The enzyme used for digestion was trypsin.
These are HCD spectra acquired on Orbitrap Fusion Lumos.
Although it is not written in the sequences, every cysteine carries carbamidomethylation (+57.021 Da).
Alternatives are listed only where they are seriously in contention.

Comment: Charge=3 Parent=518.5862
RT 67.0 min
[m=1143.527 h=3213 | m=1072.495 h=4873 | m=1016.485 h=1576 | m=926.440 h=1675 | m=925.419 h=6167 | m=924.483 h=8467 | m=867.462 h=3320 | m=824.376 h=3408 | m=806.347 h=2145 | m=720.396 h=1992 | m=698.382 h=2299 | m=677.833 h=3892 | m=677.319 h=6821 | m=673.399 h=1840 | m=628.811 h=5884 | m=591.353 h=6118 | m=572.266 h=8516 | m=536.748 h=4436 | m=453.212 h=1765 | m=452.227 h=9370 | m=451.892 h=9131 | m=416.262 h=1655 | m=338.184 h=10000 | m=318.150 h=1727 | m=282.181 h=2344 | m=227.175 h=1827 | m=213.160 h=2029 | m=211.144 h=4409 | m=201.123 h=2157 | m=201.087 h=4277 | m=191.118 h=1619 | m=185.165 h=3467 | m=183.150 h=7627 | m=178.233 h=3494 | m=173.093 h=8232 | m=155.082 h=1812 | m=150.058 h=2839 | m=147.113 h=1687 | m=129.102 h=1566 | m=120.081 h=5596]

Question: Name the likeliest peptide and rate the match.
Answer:
- AEPLAFTFSHDYR | 0.99

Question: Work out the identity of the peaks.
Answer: immonium F at 120.081, a2 at 173.093, internal PL-CO at 183.150, b2 at 201.087, internal PL at 211.144, internal PLA at 282.181, y2 at 338.184, y11(3+) at 451.892, y11(3+) isotope at 452.227, y3 at 453.212, y8(2+) at 536.748, y9(2+) at 572.266, y10(2+) at 628.811, y6 at 824.376, y7 at 925.419, y8 at 1072.495, y9 at 1143.527